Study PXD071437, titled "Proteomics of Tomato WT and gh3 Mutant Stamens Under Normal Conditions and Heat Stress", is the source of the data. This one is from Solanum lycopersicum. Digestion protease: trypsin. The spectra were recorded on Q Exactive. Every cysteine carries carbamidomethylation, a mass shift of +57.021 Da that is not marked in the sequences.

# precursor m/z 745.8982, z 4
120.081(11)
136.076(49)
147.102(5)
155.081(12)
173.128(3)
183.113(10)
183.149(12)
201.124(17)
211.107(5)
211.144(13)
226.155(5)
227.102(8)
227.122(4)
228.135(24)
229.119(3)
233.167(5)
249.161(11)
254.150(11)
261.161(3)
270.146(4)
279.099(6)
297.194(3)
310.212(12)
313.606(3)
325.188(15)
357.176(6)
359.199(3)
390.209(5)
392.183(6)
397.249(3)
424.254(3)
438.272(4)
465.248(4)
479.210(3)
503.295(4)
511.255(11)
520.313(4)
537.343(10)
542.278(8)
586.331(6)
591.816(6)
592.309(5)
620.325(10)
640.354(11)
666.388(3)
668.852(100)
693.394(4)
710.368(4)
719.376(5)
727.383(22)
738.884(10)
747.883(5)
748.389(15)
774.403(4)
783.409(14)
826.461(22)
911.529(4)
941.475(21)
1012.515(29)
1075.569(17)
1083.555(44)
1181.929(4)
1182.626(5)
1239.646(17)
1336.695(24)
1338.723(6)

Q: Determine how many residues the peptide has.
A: The peptide is 29 residues long.

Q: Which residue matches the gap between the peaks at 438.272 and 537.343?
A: That is a gap of 99.071, so it matches valine (V) (residue mass 99.068).

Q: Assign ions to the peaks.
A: 390.209 is y(3) | 503.295 is y(4) | 640.354 is y(5) | 727.383 is y(6) | 826.461 is y(7) | 941.475 is y(8) | 1012.515 is y(9) | 1083.555 is y(10) | 542.278 is y(10)^2 | 1182.626 is y(11) | 591.816 is y(11)^2 | 1239.646 is y(12) | 620.325 is y(12)^2 | 1336.695 is y(13) | 668.852 is y(13)^2 | 719.376 is y(14)^2 | 747.883 is y(15)^2 | 783.409 is y(16)^2 | 228.135 is b(2) | 325.188 is b(3) | 438.272 is b(4) | 537.343 is b(5) | 911.529 is b(9) | 710.368 is y(6)-NH3 | 738.884 is y(15)-H2O^2 | 774.403 is y(16)-H2O^2 | 211.107 is b(2)-NH3 | 520.313 is b(5)-NH3 | 693.394 is b(7)-H2O | 297.194 is a(3) | 155.081 is int. PG | 173.128 is int. SL-CO | 183.113 is int. SL-H2O | 183.149 is int. PL-CO | 201.124 is int. SL | 211.144 is int. PL | 229.119 is int. DI | 254.150 is int. PGV | 279.099 is int. YD | 310.212 is int. PLV | 357.176 is int. DIAG | 392.183 is int. LYD | 424.254 is int. NPLV | 511.255 is int. PGVAAD | 136.076 is immonium Y

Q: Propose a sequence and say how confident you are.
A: LNPLVSSLSLYDIAGTPGVAADVSHINTR
Posterior probability: 99%
Other contenders: nothing close

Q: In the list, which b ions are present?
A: b2, b3, b4, b5 and b9.

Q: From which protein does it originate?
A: Malate dehydrogenase (mMDH1, A0A3Q7HGQ2), residues 55 to 83; the same sequence is also encoded elsewhere (other genes: 1).